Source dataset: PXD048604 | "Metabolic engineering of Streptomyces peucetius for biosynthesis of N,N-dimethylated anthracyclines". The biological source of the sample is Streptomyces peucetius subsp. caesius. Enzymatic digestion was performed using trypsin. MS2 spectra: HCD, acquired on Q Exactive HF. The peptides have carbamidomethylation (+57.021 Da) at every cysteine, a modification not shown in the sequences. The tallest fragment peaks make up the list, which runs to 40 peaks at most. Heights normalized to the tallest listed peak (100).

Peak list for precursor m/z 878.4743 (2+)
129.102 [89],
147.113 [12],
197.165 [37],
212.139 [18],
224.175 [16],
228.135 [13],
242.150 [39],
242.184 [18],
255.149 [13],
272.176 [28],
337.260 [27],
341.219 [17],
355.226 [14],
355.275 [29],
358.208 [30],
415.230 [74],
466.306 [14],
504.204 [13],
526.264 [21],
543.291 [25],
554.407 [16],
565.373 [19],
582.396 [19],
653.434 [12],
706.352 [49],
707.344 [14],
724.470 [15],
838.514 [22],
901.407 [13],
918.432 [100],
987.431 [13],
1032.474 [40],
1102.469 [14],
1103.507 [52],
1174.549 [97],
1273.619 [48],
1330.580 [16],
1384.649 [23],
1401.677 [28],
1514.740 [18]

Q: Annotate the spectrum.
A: y1-18 at 129.102; y1 at 147.113; b2-18 at 224.175; QV internal at 228.135; IQ internal at 242.150; b2 at 242.184; b3-18 at 337.260; IQV internal at 341.219; b3 at 355.275; y3 at 358.208; y4 at 415.230; b4-17 at 466.306; y5-17 at 526.264; y5 at 543.291; b5-17 at 565.373; b5 at 582.396; b6 at 653.434; y6 at 706.352; b7 at 724.470; b8 at 838.514; y8-17 at 901.407; y8 at 918.432; y9 at 1032.474; y10 at 1103.507; y11 at 1174.549; y12 at 1273.619; y13-17 at 1384.649; y13 at 1401.677

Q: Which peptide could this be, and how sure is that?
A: KLIQVAANPDYQGPNK
Reliability: near certain

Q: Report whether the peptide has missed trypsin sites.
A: 1 left uncut: after K1.